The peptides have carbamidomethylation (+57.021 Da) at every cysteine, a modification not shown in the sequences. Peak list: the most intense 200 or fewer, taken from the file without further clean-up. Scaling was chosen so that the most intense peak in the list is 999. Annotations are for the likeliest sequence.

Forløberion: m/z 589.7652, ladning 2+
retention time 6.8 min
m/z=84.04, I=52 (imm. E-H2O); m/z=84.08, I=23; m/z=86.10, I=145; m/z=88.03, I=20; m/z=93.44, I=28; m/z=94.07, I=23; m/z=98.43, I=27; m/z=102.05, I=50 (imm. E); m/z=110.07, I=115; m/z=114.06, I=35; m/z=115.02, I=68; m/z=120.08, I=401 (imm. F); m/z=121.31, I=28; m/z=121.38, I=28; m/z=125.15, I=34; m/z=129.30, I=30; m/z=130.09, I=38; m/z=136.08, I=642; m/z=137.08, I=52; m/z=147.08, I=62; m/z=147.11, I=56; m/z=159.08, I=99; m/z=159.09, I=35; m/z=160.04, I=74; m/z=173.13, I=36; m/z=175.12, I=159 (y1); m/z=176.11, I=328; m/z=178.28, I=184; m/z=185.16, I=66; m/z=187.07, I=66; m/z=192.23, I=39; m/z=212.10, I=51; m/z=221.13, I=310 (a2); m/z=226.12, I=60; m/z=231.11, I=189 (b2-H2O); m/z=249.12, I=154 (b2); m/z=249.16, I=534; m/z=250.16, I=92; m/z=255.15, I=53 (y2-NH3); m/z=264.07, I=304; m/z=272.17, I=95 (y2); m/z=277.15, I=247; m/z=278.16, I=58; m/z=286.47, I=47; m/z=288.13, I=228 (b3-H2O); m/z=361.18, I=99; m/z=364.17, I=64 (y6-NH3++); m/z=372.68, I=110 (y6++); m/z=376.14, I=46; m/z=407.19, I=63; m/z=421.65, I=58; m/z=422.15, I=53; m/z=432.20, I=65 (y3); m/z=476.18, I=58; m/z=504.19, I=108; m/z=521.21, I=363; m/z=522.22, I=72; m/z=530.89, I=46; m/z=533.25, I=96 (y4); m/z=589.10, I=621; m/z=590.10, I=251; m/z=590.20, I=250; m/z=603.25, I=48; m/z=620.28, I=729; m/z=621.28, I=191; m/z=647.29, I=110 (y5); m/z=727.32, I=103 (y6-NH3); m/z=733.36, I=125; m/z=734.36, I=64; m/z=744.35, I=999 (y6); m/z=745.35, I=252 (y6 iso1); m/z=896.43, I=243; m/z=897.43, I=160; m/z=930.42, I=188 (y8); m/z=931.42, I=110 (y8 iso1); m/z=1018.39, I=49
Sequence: FTGEPNTCPR - 99%
Formula: C49H75N15O17S
Calculated monoisotopic mass: 1177.5186 Da
Share of listed intensity explained: 34%
Cleavages seen: 7 of 9
From protein: Cysteine-rich protein 2 (CRIP2, P52943)
Location: 119-128
Protein's organism: Homo sapiens
Observed mass: 1177.516 Da
Termini: one end was not made by the enzyme
Residues the ladder does not order: F1-T2, G3-E4

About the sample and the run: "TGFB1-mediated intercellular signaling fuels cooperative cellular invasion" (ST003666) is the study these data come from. The sample was sourced from Homo sapiens. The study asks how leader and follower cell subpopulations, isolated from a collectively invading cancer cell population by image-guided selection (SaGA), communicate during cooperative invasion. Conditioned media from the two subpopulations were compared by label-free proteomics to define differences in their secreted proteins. Sample conditions: material: conditioned medium; strain: follower subpopulation. The digestion used trypsin. Spectra were recorded on Thermo Orbitrap Fusion Lumos Tribrid using HCD fragmentation.